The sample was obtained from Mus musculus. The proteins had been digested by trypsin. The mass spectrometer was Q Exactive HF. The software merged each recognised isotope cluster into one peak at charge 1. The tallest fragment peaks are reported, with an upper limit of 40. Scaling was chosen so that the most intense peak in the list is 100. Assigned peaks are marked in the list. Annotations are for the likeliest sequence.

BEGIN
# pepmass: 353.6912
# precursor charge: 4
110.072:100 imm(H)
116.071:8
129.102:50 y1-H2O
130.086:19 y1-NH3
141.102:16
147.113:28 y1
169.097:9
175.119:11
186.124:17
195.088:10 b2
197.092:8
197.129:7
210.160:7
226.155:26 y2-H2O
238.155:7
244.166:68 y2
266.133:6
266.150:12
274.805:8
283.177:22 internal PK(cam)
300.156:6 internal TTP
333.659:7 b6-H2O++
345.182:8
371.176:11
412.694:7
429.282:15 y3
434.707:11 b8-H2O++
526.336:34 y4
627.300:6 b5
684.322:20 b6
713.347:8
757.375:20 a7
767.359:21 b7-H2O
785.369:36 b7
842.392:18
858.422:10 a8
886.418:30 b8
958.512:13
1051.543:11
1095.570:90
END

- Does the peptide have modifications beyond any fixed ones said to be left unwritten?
  The answer is yes: carbamidomethylation on K10.

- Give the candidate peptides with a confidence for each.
  * HGFREGTTPK(cam)PK [fairly high]

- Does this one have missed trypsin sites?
  Total missed: 1 (after R4).